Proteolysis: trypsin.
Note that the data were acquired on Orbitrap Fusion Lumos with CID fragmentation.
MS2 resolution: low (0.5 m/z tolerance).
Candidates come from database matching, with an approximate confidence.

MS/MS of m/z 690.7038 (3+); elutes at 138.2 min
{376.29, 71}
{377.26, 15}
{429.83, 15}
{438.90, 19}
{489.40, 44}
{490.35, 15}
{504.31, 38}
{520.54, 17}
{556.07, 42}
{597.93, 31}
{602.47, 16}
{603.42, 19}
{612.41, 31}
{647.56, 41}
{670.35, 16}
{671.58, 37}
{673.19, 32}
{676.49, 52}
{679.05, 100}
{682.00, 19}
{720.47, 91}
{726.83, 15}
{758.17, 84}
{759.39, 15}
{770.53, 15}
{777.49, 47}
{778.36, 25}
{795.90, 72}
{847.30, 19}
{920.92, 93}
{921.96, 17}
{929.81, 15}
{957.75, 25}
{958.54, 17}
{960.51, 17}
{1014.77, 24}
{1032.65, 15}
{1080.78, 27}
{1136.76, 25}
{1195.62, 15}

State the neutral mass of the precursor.
Mass (neutral) 2069.090 Da, computed as (m/z − 1.00728) × 3.

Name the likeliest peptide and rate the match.
VLSDVDAFIAYVGTDQK[TMT6plex] 99%

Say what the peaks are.
376.29 -> y1+, 377.26 -> y1+ isotope, 438.90 -> y6++, 504.31 -> y2+, 520.54 -> y7++, 556.07 -> y8++, 597.93 -> b11++, 603.42 -> y9-H2O++, 612.41 -> y9++, 647.56 -> b12++, 720.47 -> y4+, 726.83 -> b14++, 777.49 -> y5+, 778.36 -> y5+ isotope, 847.30 -> b8+, 929.81 -> y15++, 960.51 -> b9+